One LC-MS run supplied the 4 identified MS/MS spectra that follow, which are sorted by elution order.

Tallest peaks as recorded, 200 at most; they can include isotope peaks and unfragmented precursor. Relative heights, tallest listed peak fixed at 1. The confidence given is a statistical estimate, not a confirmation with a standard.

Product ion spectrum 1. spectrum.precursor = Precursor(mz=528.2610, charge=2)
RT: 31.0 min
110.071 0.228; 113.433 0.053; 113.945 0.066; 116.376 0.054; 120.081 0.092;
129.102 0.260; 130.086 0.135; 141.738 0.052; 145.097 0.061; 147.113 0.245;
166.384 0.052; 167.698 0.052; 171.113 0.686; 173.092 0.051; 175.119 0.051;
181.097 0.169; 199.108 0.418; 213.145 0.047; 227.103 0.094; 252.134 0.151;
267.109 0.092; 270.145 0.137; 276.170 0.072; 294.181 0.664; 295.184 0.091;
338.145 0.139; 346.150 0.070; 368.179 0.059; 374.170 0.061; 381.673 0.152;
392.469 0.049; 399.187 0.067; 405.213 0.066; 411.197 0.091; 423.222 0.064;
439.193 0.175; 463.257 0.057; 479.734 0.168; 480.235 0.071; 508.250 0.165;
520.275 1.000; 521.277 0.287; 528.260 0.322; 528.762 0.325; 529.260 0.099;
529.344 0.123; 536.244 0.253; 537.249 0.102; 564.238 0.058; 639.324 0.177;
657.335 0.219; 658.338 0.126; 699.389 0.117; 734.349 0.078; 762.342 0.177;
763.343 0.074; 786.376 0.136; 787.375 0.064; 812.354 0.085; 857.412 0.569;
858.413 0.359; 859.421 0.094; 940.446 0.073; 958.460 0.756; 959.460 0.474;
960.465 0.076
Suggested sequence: PTAEHPEFK
Match probability: 99%
Runners-up: none
Bonds covered: 8 of 8; Neutral mass: 1054.507 Da; Peptide ends: one end was not made by the enzyme
Peaks accounted for: 110.071 [H immonium]; 120.081 [F immonium]; 129.102 [y1-H2O]; 130.086 [y1-NH3]; 145.097 [int. TA-CO]; 147.113 [y1]; 171.113 [a2]; 173.092 [int. TA]; 181.097 [b2-H2O]; 199.108 [b2]; 227.103 [int. PE]; 252.134 [b3-H2O]; 267.109 [int. EH]; 270.145 [b3]; 276.170 [y2-H2O]; 294.181 [y2]; 295.184 [y2 isotope]; 338.145 [int. AEH]; 374.170 [int. PEF]; 381.673 [b7++]; 399.187 [b4]; 405.213 [y3-H2O]; 423.222 [y3]; 439.193 [int. TAEH]; 479.734 [y8++]; 480.235 [y8++ isotope]; 508.250 [a5]; 520.275 [y4]; 521.277 [y4 isotope]; 528.260 [p++]; 528.762 [p++ isotope]; 529.260 [p++ 2nd isotope]; 536.244 [b5]; 537.249 [b5 isotope]; 639.324 [y5-H2O]; 657.335 [y5]; 658.338 [y5 isotope]; 734.349 [a7]; 762.342 [b7]; 763.343 [b7 isotope]; 786.376 [y6]; 787.375 [y6 isotope]; 857.412 [y7]; 858.413 [y7 isotope]; 859.421 [y7 2nd isotope]; 940.446 [y8-H2O]; 958.460 [y8]; 959.460 [y8 isotope]; 960.465 [y8 2nd isotope]

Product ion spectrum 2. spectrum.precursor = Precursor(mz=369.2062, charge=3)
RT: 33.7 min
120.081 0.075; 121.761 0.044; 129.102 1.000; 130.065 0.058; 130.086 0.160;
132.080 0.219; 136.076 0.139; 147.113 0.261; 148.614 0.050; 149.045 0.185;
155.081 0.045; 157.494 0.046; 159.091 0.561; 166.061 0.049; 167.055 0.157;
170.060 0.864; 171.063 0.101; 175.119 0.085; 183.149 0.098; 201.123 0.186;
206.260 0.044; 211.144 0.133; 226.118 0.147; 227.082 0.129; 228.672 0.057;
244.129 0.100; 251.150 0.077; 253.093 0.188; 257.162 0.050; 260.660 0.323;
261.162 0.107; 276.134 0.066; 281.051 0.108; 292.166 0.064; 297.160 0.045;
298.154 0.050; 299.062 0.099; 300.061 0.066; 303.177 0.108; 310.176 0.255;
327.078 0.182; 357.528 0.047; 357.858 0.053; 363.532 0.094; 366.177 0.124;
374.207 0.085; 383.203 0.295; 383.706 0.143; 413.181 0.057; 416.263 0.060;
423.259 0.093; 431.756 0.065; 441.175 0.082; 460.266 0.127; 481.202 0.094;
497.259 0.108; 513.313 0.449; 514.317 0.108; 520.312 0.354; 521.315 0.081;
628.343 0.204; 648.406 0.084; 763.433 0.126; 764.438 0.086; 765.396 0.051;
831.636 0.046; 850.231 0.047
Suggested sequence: WGVDKPLYK
Match probability: 99%
Runners-up: none
Bonds covered: 8 of 8; Neutral mass: 1104.597 Da
Peaks accounted for: 129.102 [y1-H2O]; 130.086 [y1-NH3]; 136.076 [Y immonium]; 147.113 [y1]; 159.091 [W immonium]; 260.660 [y4++]; 261.162 [y4++ isotope]; 292.166 [y2-H2O]; 310.176 [y2]; 363.532 [p-NH3+++]; 374.207 [int. PLY]; 423.259 [y3]; 431.756 [y7++]; 460.266 [y8++]; 520.312 [y4]; 521.315 [y4 isotope]; 648.406 [y5]; 763.433 [y6]; 764.438 [y6 isotope]

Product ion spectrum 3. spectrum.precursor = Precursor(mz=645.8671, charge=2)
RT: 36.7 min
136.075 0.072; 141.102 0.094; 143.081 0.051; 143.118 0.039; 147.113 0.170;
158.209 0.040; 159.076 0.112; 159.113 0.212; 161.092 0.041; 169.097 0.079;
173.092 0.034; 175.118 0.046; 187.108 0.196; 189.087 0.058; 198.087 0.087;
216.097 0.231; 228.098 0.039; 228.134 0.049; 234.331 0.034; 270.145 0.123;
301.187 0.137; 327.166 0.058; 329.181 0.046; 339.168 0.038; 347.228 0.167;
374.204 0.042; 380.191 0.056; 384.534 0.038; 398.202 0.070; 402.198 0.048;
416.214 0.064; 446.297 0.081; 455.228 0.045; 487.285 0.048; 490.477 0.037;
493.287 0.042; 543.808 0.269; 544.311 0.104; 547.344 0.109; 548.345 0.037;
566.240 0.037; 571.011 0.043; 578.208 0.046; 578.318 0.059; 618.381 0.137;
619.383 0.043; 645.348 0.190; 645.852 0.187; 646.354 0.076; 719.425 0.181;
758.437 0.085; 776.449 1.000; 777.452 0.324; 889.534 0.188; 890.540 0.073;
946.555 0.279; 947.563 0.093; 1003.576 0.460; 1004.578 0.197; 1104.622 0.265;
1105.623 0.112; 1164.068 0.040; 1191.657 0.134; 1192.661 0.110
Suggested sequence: VSTGGLGTATVSIK
Match probability: 99%
Runners-up: none
Bonds covered: 12 of 13; Neutral mass: 1289.720 Da; Peptide ends: one end was not made by the enzyme
Peaks accounted for: 147.113 [y1]; 159.076 [int. TG]; 159.113 [a2]; 161.092 [int. ST-CO]; 169.097 [b2-H2O]; 173.092 [int. TA]; 187.108 [b2]; 189.087 [int. ST]; 198.087 [int. TGG-H2O]; 216.097 [int. TGG]; 228.134 [int. GGL]; 270.145 [b3-H2O]; 327.166 [b4-H2O]; 329.181 [int. TGGL]; 347.228 [y3]; 374.204 [a5]; 402.198 [b5]; 446.297 [y4]; 493.287 [y11-H2O++]; 543.808 [y12-H2O++]; 544.311 [y12-H2O++ isotope]; 547.344 [y5]; 548.345 [y5 isotope]; 618.381 [y6]; 619.383 [y6 isotope]; 719.425 [y7]; 758.437 [y8-H2O]; 776.449 [y8]; 777.452 [y8 isotope]; 889.534 [y9]; 890.540 [y9 isotope]; 946.555 [y10]; 947.563 [y10 isotope]; 1003.576 [y11]; 1004.578 [y11 isotope]; 1104.622 [y12]; 1105.623 [y12 isotope]; 1191.657 [y13]; 1192.661 [y13 isotope]

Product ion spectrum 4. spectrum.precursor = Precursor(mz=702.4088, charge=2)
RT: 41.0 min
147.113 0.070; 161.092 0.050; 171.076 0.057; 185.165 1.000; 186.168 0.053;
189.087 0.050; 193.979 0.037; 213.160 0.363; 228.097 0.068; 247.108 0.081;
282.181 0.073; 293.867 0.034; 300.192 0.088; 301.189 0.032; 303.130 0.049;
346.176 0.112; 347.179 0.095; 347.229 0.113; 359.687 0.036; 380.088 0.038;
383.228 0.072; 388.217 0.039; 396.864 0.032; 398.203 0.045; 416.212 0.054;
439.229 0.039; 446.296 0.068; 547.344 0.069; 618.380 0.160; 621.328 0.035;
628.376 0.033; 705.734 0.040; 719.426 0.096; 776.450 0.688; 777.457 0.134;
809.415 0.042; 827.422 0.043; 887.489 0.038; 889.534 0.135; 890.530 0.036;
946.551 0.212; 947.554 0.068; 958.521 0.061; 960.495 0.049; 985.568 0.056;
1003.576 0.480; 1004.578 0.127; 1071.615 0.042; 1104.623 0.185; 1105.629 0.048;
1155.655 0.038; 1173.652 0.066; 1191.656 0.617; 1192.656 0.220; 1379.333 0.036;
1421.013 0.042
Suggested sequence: LVSTGGLGTATVSIK
Match probability: 99%
Runners-up: none
Bonds covered: 12 of 14; Neutral mass: 1402.803 Da; Peptide ends: one end was not made by the enzyme
Peaks accounted for: 147.113 [y1]; 161.092 [int. ST-CO]; 171.076 [int. ST-H2O]; 185.165 [a2]; 186.168 [a2 isotope]; 189.087 [int. ST]; 213.160 [b2]; 282.181 [b3-H2O]; 300.192 [b3]; 303.130 [int. STGG]; 347.229 [y3]; 383.228 [b4-H2O]; 446.296 [y4]; 547.344 [y5]; 618.380 [y6]; 719.426 [y7]; 776.450 [y8]; 777.457 [y8 isotope]; 889.534 [y9]; 890.530 [y9 isotope]; 946.551 [y10]; 947.554 [y10 isotope]; 958.521 [b11]; 985.568 [y11-H2O]; 1003.576 [y11]; 1004.578 [y11 isotope]; 1104.623 [y12]; 1105.629 [y12 isotope]; 1173.652 [y13-H2O]; 1191.656 [y13]; 1192.656 [y13 isotope]

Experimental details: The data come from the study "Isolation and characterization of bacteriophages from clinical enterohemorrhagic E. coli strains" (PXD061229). Sample details: organism: Escherichia phage; strain: phi296; material: CsCl-purified phage particles; shiga toxin gene: absent. Digestion was done with trypsin. The mass spectrometer used was Orbitrap Fusion Lumos, with HCD as the fragmentation method.